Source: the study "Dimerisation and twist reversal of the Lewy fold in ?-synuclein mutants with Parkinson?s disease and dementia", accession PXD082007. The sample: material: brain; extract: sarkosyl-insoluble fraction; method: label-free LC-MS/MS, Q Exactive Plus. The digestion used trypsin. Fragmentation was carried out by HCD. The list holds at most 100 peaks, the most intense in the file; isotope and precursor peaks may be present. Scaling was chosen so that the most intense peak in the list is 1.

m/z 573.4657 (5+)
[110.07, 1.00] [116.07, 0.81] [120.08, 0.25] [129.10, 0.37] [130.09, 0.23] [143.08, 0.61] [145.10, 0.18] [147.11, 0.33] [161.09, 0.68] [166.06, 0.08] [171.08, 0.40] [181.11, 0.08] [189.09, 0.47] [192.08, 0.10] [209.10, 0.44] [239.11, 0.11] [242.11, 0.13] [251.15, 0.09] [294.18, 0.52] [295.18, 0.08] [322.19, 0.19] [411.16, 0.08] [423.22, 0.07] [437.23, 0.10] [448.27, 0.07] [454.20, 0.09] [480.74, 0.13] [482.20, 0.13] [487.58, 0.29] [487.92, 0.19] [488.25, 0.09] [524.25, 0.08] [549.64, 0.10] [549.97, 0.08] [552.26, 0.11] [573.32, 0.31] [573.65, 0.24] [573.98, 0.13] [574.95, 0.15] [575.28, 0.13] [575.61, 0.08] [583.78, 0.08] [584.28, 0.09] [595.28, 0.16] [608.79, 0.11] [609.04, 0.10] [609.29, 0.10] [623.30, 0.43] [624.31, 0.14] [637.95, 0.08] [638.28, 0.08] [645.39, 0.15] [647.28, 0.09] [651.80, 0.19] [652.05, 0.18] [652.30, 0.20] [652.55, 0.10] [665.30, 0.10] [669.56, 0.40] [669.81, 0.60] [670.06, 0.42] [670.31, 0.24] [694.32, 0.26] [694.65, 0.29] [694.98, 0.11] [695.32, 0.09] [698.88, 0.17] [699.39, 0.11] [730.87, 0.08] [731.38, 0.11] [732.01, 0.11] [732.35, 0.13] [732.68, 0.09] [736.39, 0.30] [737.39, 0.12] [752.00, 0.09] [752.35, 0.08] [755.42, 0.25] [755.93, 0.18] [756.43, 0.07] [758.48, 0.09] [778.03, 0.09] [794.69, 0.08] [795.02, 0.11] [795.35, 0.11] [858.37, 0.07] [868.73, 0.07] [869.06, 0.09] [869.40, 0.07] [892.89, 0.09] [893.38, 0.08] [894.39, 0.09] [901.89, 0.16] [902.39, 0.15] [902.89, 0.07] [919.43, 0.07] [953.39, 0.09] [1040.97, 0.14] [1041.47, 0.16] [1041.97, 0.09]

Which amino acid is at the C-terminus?
Lysine, i.e. K.

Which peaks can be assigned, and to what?
147.11 (y1) | 294.18 (y2) | 423.22 (y3) | 552.26 (y4) | 623.30 (y5) | 736.39 (y6) | 437.23 (y7(2+)) | 480.74 (y8(2+)) | 730.87 (y12(2+)) | 487.58 (y12(3+)) | 919.43 (y15(2+)) | 1040.97 (y18(2+)) | 694.32 (y18(3+)) | 732.01 (y19(3+)) | 868.73 (y23(3+)) | 189.09 (b2) | 129.10 (y1-H2O) | 130.09 (y1-NH3) | 171.08 (b2-H2O) | 242.11 (b3-H2O) | 161.09 (a2) | 239.11 (int. TH) | 251.15 (int. HL) | 322.19 (int. HLA) | 411.16 (int. GDTH) | 110.07 (imm. H) | 120.08 (imm. F) | 295.18 (y2+i) | 487.92 (y12(3+)+i) | 488.25 (y12(3+)+2i) | 624.31 (y5+i) | 694.65 (y18(3+)+i) | 694.98 (y18(3+)+2i) | 695.32 (y18(3+)+3i) | 732.35 (y19(3+)+i) | 732.68 (y19(3+)+2i) | 737.39 (y6+i) | 869.06 (y23(3+)+i) | 869.40 (y23(3+)+2i) | 1041.47 (y18(2+)+i) | 1041.97 (y18(2+)+2i)

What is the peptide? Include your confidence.
STAGDTHLGGEDFDNRMVSHLAEEFK - 99%

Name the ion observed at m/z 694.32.
What appears at m/z 694.32 is y18(3+), namely the last 18 residues (GGEDFDNRMVSHLAEEFK), charge 3+.